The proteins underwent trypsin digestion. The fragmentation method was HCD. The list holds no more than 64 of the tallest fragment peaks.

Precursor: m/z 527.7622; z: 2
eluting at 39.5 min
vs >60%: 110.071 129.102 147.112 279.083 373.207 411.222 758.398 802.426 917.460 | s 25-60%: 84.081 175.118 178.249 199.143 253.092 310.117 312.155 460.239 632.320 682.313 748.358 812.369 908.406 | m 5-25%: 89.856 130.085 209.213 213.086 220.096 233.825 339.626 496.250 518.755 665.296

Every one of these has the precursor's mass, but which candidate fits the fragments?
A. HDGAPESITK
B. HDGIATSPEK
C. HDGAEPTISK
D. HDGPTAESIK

B, peptide HDGIATSPEK. Match counts for b and y ions: 7 for A, 10 for B, 7 for C and 7 for D.

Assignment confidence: 99%
Fragment matches: 84.081 = Imm-K-NH3; 110.071 = Imm-H; 129.102 = y1-H2O; 130.085 = y1-NH3; 147.112 = y1; 253.092 = b2; 310.117 = b3; 373.207 = y3; 460.239 = y4; 518.755 = prec-H2O++; 632.320 = y6; 682.313 = b7; 802.426 = y8; 908.406 = b9; 917.460 = y9